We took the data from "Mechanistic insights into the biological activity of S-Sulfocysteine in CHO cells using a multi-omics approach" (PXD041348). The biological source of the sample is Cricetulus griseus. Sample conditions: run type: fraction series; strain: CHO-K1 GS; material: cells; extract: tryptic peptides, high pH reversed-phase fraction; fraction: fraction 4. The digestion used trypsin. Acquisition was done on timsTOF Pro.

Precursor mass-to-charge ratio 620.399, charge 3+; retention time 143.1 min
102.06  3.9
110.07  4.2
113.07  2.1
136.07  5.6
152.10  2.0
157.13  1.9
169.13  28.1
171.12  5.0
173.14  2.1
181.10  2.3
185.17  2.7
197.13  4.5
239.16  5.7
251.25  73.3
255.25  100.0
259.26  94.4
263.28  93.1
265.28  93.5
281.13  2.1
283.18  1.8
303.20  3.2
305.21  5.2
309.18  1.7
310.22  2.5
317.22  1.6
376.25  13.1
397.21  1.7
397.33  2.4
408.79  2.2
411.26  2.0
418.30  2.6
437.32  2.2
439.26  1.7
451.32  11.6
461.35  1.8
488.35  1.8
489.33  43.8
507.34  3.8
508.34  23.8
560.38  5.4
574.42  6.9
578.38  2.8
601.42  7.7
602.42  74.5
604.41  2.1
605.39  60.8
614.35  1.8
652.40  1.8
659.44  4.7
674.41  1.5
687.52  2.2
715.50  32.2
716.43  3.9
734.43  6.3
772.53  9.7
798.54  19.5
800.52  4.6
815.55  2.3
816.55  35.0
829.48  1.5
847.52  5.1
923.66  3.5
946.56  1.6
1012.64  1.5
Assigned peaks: {"303.20": "y3^2+", "305.21": "cleaved tag", "376.25": "b1", "397.21": "int. LEPG", "411.26": "int. ITPV", "439.26": "int. PVLE", "451.32": "y1", "489.33": "b2", "508.34": "y2", "574.42": "a3", "602.42": "b3", "605.39": "y3", "715.50": "b4", "716.43": "y4-18", "734.43": "y4", "798.54": "b5-18", "816.55": "b5", "847.52": "y5"}
Top candidate: [TMTpro]-ALLITPVLEPGK[TMTpro]
Est. probability: 99%
Lower-ranked matches: none
PTMs: a TMTpro tag on the N-terminus and a TMTpro tag on K12 | Theoretical neutral mass: 1858.1789 Da | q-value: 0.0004 | Observed mass: 1858.175 Da | Peptide ends: one end was not made by the enzyme